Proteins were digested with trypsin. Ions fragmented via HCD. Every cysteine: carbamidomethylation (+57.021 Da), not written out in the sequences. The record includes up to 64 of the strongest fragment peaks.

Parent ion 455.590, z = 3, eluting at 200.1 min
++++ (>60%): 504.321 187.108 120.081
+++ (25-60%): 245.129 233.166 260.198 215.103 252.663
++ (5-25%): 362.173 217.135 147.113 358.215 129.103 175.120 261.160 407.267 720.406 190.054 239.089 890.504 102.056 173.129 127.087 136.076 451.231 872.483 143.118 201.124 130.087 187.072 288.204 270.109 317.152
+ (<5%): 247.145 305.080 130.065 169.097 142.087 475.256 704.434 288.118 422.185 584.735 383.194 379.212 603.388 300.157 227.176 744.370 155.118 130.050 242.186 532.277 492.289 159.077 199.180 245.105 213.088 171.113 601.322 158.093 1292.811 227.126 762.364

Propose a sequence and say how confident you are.
DVFLGETVPFIK
Probability correct: 99%
Competing matches: none close

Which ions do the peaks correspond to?
imm. E 102.056
imm. F 120.081
y1-H2O 129.103
y1-NH3 130.087
int. LG-CO 143.118
y1 147.113
int. GE-CO 159.077
int. LG 171.113
int. TV-CO 173.129
int. GE 187.072
a2 187.108
int. TV 201.124
b2 215.103
int. PF-CO 217.135
int. FL-CO 233.166
y2-H2O 242.186
int. PF 245.129
int. VF 247.145
y4++ 252.663
y2 260.198
int. FL 261.160
int. GET-H2O 270.109
int. GET 288.118
int. LGE 300.157
int. PFI 358.215
b3 362.173
y3 407.267
b4 475.256
y4 504.321
b5 532.277
y5 603.388
y6 704.434
b7 762.364
y8-H2O 872.483
y8 890.504

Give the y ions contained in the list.
y1, y2, y3, y4, y5, y6 and y8.